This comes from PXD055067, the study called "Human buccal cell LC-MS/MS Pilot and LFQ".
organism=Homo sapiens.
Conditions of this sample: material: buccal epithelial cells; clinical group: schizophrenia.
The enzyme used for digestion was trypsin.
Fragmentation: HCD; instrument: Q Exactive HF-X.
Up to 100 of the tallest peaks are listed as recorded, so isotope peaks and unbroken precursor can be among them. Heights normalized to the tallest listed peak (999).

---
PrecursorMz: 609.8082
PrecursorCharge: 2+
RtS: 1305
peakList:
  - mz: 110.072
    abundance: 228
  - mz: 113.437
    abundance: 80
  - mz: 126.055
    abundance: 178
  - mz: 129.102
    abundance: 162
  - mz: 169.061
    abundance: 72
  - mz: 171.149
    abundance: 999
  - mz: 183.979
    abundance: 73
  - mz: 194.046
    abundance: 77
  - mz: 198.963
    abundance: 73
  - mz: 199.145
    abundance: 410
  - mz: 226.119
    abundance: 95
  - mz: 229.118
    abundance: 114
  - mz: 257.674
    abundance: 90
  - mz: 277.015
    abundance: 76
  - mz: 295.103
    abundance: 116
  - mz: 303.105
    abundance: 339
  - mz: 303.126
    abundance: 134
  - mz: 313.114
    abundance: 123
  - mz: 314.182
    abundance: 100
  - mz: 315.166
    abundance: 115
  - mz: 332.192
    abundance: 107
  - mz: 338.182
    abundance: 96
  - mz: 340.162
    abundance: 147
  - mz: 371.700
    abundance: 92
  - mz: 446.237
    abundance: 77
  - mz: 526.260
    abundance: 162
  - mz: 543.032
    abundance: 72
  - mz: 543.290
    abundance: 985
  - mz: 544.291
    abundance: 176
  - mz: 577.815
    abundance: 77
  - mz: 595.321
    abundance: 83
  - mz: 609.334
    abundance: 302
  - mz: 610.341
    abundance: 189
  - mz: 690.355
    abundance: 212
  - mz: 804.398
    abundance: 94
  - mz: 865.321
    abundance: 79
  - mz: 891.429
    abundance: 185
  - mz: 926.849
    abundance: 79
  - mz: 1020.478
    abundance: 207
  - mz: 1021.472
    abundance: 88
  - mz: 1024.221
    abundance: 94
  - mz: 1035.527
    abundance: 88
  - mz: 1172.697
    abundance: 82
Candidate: VVESNFPNQGK
Assignment confidence: almost certain
Modified residues: none
Mass error: -1.8 ppm
Matched intensity: 58%
Cleavages seen: 7 of 10
From protein: Isoform 2 of Carbonic anhydrase 6 (CA6, P23280-2)
Organism: Homo sapiens
Precursor neutral mass: 1217.602 Da
Residues whose order the peaks leave open: Q9-K11
Fragment matches:
- a2+, 171.149
- y5+, 543.290
- b2+, 199.145
- y6+, 690.355
- y9+, 1020.478
- y8+, 891.429
- y5+ isotope, 544.291
- y5-NH3+, 526.260
- y1-H2O+, 129.102
- PNQ internal, 340.162
- y3-NH3+, 315.166
- VE internal, 229.118
- y3+, 332.192
- y3-H2O+, 314.182
- y7+, 804.398
- y9+ isotope, 1021.472
- y4+, 446.237